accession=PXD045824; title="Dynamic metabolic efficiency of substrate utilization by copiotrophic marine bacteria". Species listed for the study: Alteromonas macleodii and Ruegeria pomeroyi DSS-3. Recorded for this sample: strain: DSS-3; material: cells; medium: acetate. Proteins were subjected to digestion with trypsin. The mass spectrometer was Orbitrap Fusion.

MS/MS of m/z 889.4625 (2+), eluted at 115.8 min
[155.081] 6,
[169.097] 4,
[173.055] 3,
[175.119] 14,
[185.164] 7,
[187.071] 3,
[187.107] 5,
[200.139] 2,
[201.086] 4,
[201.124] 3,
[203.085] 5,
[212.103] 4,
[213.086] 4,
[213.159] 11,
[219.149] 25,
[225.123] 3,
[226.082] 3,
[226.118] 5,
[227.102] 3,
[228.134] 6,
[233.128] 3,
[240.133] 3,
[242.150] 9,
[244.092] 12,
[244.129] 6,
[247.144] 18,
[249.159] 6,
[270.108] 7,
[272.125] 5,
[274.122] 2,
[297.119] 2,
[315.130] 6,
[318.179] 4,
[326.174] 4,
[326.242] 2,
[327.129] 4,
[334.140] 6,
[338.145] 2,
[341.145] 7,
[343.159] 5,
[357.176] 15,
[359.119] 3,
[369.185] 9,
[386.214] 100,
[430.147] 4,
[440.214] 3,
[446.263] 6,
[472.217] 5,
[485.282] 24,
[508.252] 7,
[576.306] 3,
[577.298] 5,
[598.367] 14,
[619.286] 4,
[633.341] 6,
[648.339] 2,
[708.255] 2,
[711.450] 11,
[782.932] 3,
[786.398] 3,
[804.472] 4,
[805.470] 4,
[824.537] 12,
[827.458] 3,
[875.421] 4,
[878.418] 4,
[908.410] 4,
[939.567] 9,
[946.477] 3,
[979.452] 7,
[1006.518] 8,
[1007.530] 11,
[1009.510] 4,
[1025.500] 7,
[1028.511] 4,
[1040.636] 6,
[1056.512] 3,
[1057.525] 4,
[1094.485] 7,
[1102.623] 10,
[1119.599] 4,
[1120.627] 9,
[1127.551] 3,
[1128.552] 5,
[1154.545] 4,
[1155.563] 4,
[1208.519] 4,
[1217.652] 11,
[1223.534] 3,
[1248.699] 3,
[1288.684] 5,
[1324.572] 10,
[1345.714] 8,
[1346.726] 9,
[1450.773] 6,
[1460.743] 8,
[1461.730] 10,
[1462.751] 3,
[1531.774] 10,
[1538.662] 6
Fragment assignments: y1 = 175.12; y4 = 386.21; y5 = 485.28; y6 = 598.37; y7 = 711.45; y8 = 824.54; y9 = 939.57; y10 = 1102.62; y11 = 1217.65; y12 = 1288.68; y13 = 1345.71; y14 = 1460.74; y15 = 1531.77; b2 = 247.14; b3 = 318.18; y4-NH3 = 369.19; b5-H2O = 472.22; a2 = 219.15; int PG = 155.08; int DG = 173.06; int LV-CO = 185.16; int AD = 187.07; int PGG = 212.10; int LV = 213.16; int ADG = 244.09; int ADGA = 315.13; int LLV = 326.24; int FAD = 334.14; int DGAD = 359.12; y13 M+1 = 1346.73
Potential peptides:
1) VFADGADYDLLLVPGGR: 0.99
PTMs: none | Calculated mass: 1776.9046 Da | Precursor mass error: +3.3 ppm | Intensity explained: 52% | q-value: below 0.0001 | Measured neutral mass: 1776.910 Da
Another precursor seems to contribute: IQDVTEDMAEAMGLEK [z=2] - b2 = 242.15; b3 = 357.18; y4 = 446.26; y5 = 577.30; y6 = 648.34; y9 = 979.45; y10 = 1094.49; y11 = 1223.53; y12 = 1324.57; y14 = 1538.66